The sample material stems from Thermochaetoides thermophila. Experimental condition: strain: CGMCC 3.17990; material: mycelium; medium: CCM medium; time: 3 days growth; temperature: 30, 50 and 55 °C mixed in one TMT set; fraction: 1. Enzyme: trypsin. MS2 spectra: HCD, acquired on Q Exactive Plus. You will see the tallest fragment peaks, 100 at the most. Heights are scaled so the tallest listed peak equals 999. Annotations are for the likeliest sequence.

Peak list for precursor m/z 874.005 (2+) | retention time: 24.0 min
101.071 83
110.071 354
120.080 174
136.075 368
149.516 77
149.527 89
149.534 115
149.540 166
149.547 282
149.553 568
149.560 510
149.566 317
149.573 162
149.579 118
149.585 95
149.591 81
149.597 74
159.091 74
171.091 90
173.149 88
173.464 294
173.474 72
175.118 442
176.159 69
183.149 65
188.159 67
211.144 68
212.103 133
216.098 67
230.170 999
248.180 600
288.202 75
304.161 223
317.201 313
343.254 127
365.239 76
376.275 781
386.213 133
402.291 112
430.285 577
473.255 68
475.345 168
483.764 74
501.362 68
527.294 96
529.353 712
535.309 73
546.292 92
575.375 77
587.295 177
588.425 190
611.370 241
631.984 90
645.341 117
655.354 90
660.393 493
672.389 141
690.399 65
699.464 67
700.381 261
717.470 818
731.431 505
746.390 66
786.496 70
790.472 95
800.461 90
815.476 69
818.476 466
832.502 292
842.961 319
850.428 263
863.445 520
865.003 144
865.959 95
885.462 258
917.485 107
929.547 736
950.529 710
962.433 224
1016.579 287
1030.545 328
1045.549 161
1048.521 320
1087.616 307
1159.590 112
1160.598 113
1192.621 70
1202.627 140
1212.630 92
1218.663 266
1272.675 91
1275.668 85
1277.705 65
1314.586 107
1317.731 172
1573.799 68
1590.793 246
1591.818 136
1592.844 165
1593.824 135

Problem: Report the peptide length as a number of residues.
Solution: Residue count: 12.

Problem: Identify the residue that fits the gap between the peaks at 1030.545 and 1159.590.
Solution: The peaks are 129.045 apart, matching glutamate (E) with residue mass 129.043.

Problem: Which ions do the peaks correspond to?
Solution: 230.170 [cleaved tag], 717.470 [y4+], 376.275 [y1+], 929.547 [y6+], 529.353 [b3+], 430.285 [b2+], 731.431 [b5+], 660.393 [b4+], 1030.545 [b8+], 317.201 [b1+], 1087.616 [y8+], 832.502 [y5+], 1016.579 [y7+], 1218.663 [y9+], 588.425 [y3+], 1317.731 [y10+], 475.345 [y2+], 865.003 [prec-H2O++], 1160.598 [b9+ M+1], 402.291 [a2+], 1159.590 [b9+], 1272.675 [b10+], 800.461 [b6-H2O+], 535.309 [y8-H2O++], 815.476 [y5-NH3+], 501.362 [a3+], 699.464 [y4-H2O+]

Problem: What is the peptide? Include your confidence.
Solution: [+229.1629]-SIVMASPN[+0.9840]ELVK[+229.1629] (prob. 0.99)